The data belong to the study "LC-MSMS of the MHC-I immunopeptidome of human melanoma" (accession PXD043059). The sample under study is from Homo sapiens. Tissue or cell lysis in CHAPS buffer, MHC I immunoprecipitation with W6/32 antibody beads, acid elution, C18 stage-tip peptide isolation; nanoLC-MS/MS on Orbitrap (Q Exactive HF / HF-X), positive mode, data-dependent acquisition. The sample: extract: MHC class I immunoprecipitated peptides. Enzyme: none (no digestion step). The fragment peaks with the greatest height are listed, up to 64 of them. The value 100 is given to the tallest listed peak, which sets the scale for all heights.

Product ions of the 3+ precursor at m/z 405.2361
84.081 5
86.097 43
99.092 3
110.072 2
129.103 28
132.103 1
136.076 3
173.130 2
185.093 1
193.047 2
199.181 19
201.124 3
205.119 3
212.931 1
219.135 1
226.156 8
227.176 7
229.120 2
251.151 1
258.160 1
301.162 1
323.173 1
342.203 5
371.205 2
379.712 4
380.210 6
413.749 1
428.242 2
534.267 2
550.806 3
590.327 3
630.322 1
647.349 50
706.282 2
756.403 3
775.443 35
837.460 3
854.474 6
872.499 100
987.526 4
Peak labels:
132.103	y1 +L
219.135	y2 +S
590.327	y5 +SRQ
647.349	y6 +G
775.443	y7 +K
872.499	y8 +P
987.526	y9 +D
550.806	y10(2+) +L
227.176	b2 +LL
342.203	b3 +D
201.124	y2-H2O
630.322	y6-NH3
379.712	y7-NH3(2+)
428.242	y8-NH3(2+)
199.181	a2
226.156	internal PK
229.120	internal LD
301.162	internal GSR
84.081	imm. K-NH3
86.097	imm. L/I
Ranked matches: {"LLDPKGSRQSL": "99%"}
Elemental formula: C52H92N16O17 | Theoretical neutral mass: 1212.6826 Da | Explained intensity: 80% | Bonds covered: 8 of 10 | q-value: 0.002 | Observed mass: 1212.686 Da | Residues whose order the peaks leave open: S7-Q9